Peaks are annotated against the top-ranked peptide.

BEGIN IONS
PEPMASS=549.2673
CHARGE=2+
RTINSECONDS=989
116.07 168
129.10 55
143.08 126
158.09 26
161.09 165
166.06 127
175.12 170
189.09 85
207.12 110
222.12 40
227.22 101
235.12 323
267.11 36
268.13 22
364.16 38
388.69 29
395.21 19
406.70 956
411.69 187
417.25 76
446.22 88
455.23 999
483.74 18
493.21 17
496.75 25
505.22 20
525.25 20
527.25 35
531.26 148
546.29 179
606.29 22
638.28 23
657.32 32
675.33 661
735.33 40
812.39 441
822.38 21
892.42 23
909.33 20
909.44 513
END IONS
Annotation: 158.09 (y1-NH3), 161.09 (a2), 175.12 (y1), 189.09 (b2), 207.12 (int PH-CO), 235.12 (int PH), 267.11 (int HE), 268.13 (b3-H2O), 364.16 (int PHE), 406.70 (y6++), 417.25 (y3), 446.22 (y7-H2O++), 455.23 (y7++), 493.21 (int PHEE), 496.75 (y8-H2O++), 546.29 (y4), 606.29 (int PHEEL), 657.32 (y5-H2O), 675.33 (y5), 735.33 (int PHEELE), 812.39 (y6), 892.42 (y7-NH3), 909.44 (y7)
Call: STPHEELER
Probability: 99%
Modified residues: none
Elemental formula: C45H72N14O18
Explained intensity: 81%
Backbone bonds with an ion: 6 of 8
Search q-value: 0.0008
Protein's organism: Danio rerio
Neutral mass: 1096.520 Da
Order not shown by the fragments: S1-T2, L7-E8

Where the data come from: Source organism: Danio rerio. Proteolytic enzyme: trypsin. The spectra were recorded with HCD fragmentation.